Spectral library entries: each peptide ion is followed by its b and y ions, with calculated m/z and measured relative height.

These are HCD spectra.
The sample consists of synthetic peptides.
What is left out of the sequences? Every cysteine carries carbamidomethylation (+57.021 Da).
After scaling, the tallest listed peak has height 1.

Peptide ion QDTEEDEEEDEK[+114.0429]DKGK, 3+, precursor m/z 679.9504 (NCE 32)
BEGIN PEAKS
#1 147.113;0.11 y1
#2 204.134;0.37 y2
#3 244.093;0.17 b2
#4 332.229;0.45 y3
#5 409.722;0.12 y6^2+
#6 447.256;0.19 y4
#7 467.235;0.19 y7^2+
#8 531.757;0.21 y8^2+
#9 596.278;0.20 y9^2+
#10 660.799;0.36 y10^2+
#11 689.394;0.22 y5
#12 718.313;0.77 y11^2+
#13 782.834;1.00 y12^2+
#14 818.437;0.28 y6
#15 847.355;0.52 y13^2+
#16 897.879;0.54 y14^2+
#17 933.464;0.49 y7
#18 946.369;0.09 b15^2+
#19 955.393;0.23 y15^2+
#20 1062.506;0.29 y8
#21 1191.549;0.13 y9
#22 1435.618;0.07 y11
END PEAKS

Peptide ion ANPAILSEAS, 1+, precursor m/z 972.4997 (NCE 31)
BEGIN PEAKS
#1 186.087;0.09 b2
#2 283.140;0.32 b3
#3 354.177;1.00 b4
#4 467.261;0.58 b5
#5 580.345;0.18 b6
#6 667.377;0.07 b7
#7 787.420;0.10 y8
END PEAKS

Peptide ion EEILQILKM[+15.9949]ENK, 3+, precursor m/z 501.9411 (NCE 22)
BEGIN PEAKS
#1 259.092;0.04 b2
#2 261.156;0.03 y2
#3 333.168;0.06 y5^2+
#4 389.710;0.07 y6^2+
#5 446.252;0.25 y7^2+
#6 510.281;0.60 y8^2+
#7 537.234;0.02 y4
#8 566.823;1.00 y9^2+
#9 623.365;0.50 y10^2+
#10 665.329;0.01 y5
#11 687.887;0.03 y11^2+
#12 778.413;0.02 y6
#13 891.497;0.01 y7
END PEAKS

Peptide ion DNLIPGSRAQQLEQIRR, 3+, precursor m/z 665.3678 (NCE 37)
BEGIN PEAKS
#1 175.119;0.34 y1
#2 230.077;1.00 b2
#3 286.685;0.03 y4^2+
#4 343.161;0.34 b3
#5 571.325;0.01 y9^2+
#6 572.363;0.02 y4
#7 692.892;0.04 y11^2+
#8 721.403;0.03 y12^2+
#9 769.929;0.70 y13^2+
#10 826.471;0.08 y14^2+
#11 883.013;0.02 y15^2+
END PEAKS

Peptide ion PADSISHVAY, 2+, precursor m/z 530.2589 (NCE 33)
BEGIN PEAKS
#1 169.097;0.19 b2
#2 182.081;0.17 y1
#3 253.118;0.12 y2
#4 284.124;0.15 b3
#5 352.187;0.01 y3
#6 354.669;1.00 b7^2+
#7 371.156;0.09 b4
#8 404.203;0.34 b8^2+
#9 439.722;0.19 b9^2+
#10 484.240;0.03 b5
#11 489.246;0.07 y4
#12 571.272;0.12 b6
#13 576.278;0.08 y5
#14 689.362;0.02 y6
#15 708.331;0.26 b7
#16 776.394;0.04 y7
#17 807.400;0.04 b8
#18 878.437;0.02 b9
#19 891.421;0.09 y8
#20 962.458;0.10 y9
END PEAKS

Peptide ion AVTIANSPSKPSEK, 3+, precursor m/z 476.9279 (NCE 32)
BEGIN PEAKS
#1 147.113;0.14 y1
#2 171.113;0.57 b2
#3 272.160;0.11 b3
#4 276.155;0.03 y2
#5 363.187;0.04 y3
#6 386.714;0.17 y7^2+
#7 430.230;0.20 y8^2+
#8 460.240;0.53 y4
#9 487.251;0.24 y9^2+
#10 522.770;1.00 y10^2+
#11 579.312;0.32 y11^2+
#12 588.335;0.07 y5
#13 629.836;0.60 y12^2+
#14 657.357;0.02 b7
#15 675.367;0.11 y6
#16 679.370;0.01 y13^2+
#17 754.409;0.06 b8
#18 772.420;0.76 y7
#19 841.441;0.04 b9
#20 859.452;0.31 y8
#21 973.495;0.28 y9
#22 1044.532;0.59 y10
END PEAKS

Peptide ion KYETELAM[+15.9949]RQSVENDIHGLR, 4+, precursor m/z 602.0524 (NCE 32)
BEGIN PEAKS
#1 175.119;0.30 y1
#2 241.645;1.00 y4^2+
#3 288.203;0.07 y2
#4 292.166;0.13 b2
#5 298.187;0.80 y5^2+
#6 345.224;0.76 y3
#7 355.701;0.04 y6^2+
#8 412.722;0.11 y7^2+
#9 421.208;0.07 b3
#10 475.252;0.02 y12^3+
#11 477.244;0.07 y8^2+
#12 482.283;0.96 y4
#13 522.256;0.04 b4
#14 526.778;0.02 y9^2+
#15 570.294;0.04 y10^2+
#16 585.637;0.07 y15^3+
#17 595.367;0.20 y5
#18 604.281;0.04 b15^3+
#19 628.651;0.02 y16^3+
#20 633.811;0.02 b10^2+
#21 651.298;0.07 b5
#22 662.334;0.11 y17^3+
#23 677.327;0.11 b11^2+
#24 687.662;0.02 b17^3+
#25 705.348;0.09 y18^3+
#26 710.394;0.09 y6
#27 712.374;0.04 y12^2+
#28 726.861;0.09 b12^2+
#29 759.702;0.11 y19^3+
#30 764.383;0.04 b6
#31 785.891;0.04 y13^2+
#32 791.383;0.11 b13^2+
#33 821.410;0.13 y14^2+
#34 824.437;0.11 y7
#35 835.420;0.02 b7
#36 877.952;0.09 y15^2+
#37 905.917;0.26 b15^2+
#38 942.473;0.04 y16^2+
#39 953.480;0.11 y8
#40 992.997;0.13 y17^2+
#41 1057.518;0.02 y18^2+
END PEAKS

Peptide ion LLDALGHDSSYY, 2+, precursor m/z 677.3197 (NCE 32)
BEGIN PEAKS
#1 182.081;1.00 y1
#2 227.175;0.52 b2
#3 342.202;0.44 b3
#4 345.145;0.43 y2
#5 413.239;0.22 b4
#6 586.783;0.04 b11^2+
#7 720.404;0.13 b7
#8 771.294;0.20 y6
#9 828.316;0.39 y7
#10 835.431;0.23 b8
#11 922.463;0.25 b9
#12 941.400;0.22 y8
#13 1009.495;0.62 b10
#14 1012.437;0.23 y9
#15 1127.464;0.89 y10
#16 1172.558;0.22 b11
#17 1240.548;0.15 y11
END PEAKS

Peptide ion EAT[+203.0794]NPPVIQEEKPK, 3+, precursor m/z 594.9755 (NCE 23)
BEGIN PEAKS
#1 201.087;0.04 b2
#2 244.166;0.14 y2
#3 372.261;0.05 y3
#4 501.303;0.03 y4
#5 534.308;0.03 y9^2+
#6 582.835;1.00 y10^2+
#7 630.346;0.03 y5
#8 639.856;0.27 y11^2+
#9 758.404;0.07 y6
#10 871.488;0.07 y7
#11 970.557;0.01 y8
#12 1067.609;0.16 y9
#13 1164.662;0.50 y10
#14 1278.705;0.02 y11
END PEAKS

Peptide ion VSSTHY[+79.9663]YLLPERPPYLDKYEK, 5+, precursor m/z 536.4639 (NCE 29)
BEGIN PEAKS
#1 147.113;0.03 y1
#2 187.108;0.04 b2
#3 276.155;0.02 y2
#4 398.216;0.01 y6^2+
#5 439.219;0.04 y3
#6 512.268;0.24 y12^3+
#7 549.963;0.02 y13^3+
#8 567.314;0.04 y4
#9 654.851;0.02 y10^2+
#10 682.341;0.04 y5
#11 719.372;0.04 y11^2+
#12 767.899;1.00 y12^2+
#13 795.425;0.02 y6
#14 802.391;0.02 y18^3+
#15 824.441;0.09 y13^2+
#16 880.983;0.01 y14^2+
#17 1152.594;0.01 y9
END PEAKS

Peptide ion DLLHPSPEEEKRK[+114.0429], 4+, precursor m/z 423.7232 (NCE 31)
BEGIN PEAKS
#1 229.118;0.10 b2
#2 240.134;0.01 b4^2+
#3 261.156;0.03 y1
#4 273.180;0.03 y3^2+
#5 337.701;0.05 y4^2+
#6 343.849;0.02 y7^3+
#7 402.222;0.03 y5^2+
#8 405.211;0.09 y9^3+
#9 417.257;0.03 y2
#10 425.879;0.02 b11^3+
#11 445.224;0.03 b8^2+
#12 450.897;0.21 y10^3+
#13 466.743;0.04 y6^2+
#14 479.261;0.03 b4
#15 488.592;0.07 y11^3+
#16 515.270;0.96 y7^2+
#17 526.286;0.03 y12^3+
#18 545.352;0.05 y3
#19 558.786;0.30 y8^2+
#20 607.312;1.00 y9^2+
#21 663.346;0.02 b6
#22 674.394;0.05 y4
#23 675.842;0.02 y10^2+
#24 803.437;0.08 y5
#25 932.480;0.04 y6
#26 1029.532;0.11 y7
#27 1116.564;0.02 y8
END PEAKS